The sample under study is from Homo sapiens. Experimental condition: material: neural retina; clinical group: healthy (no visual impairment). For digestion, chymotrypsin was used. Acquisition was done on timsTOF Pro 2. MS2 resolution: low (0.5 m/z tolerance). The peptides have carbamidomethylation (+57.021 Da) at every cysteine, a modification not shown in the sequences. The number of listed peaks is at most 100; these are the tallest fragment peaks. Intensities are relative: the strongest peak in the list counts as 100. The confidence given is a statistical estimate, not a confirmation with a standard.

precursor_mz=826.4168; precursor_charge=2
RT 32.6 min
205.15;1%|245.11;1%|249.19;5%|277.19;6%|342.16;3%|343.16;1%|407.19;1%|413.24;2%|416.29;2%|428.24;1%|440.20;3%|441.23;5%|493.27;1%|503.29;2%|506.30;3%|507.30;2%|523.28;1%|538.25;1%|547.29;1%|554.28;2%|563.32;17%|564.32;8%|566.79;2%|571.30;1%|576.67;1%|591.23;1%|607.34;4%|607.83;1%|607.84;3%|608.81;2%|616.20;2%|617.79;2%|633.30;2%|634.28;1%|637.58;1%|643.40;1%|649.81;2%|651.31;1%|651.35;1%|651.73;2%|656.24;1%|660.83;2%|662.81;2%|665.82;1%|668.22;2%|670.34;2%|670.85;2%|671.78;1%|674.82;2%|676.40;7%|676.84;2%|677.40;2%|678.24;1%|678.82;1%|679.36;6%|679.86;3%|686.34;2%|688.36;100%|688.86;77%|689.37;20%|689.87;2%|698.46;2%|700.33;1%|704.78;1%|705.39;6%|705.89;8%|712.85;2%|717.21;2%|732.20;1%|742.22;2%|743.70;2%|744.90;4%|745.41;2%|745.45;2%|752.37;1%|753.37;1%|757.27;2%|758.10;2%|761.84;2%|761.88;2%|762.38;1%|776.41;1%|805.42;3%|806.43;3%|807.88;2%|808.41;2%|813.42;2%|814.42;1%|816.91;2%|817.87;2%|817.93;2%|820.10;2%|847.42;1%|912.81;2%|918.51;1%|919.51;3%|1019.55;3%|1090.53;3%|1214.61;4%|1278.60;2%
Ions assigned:
506.30  y4
563.32  y5 +G
676.40  y6 +I
805.42  y7 +E
1019.55  y9 +TI
688.36  y13++
744.90  y14++ +L
277.19  b2 +YL
633.30  b6
679.36  y13-H2O++
249.19  a2
564.32  y5 isotope
634.28  b6 isotope
Putative peptide: YLPDGSTIEIGPSRF (0.99)
Share of listed intensity explained: 38%
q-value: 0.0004
Source protein: Alpha-centractin (ACTR1A, P61163)
Position in protein: 242-256